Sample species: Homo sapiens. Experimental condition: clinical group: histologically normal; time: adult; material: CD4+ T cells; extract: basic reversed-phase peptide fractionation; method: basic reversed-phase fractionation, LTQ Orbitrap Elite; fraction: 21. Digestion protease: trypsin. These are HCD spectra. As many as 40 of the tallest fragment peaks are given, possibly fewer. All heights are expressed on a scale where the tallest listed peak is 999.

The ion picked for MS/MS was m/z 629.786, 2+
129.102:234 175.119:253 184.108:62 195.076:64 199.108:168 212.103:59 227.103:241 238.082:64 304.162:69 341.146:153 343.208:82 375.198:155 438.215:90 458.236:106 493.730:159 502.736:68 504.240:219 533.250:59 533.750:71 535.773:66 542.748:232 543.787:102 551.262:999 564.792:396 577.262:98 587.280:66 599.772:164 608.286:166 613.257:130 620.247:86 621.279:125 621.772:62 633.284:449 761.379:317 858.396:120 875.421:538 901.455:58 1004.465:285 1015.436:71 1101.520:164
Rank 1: (carb)-NPENKEEAER - 0.99
Molecular formula: C49H79N17O22
Matched intensity: 69%
Observed mass: 1257.557 Da
Residues the ladder does not order: none
Interpreted peaks: 175.119 [y1], 199.108 [internal PE-CO], 227.103 [internal PE], 238.082 [b2-NH3], 304.162 [y2], 341.146 [internal PEN], 375.198 [y3], 438.215 [y7++], 493.730 [y8-H2O++], 502.736 [y8++], 504.240 [y4], 542.748 [y9-NH3++], 551.262 [y9++], 621.279 [p-NH3++], 633.284 [y5], 761.379 [y6], 858.396 [y7-NH3], 875.421 [y7], 1004.465 [y8], 1101.520 [y9]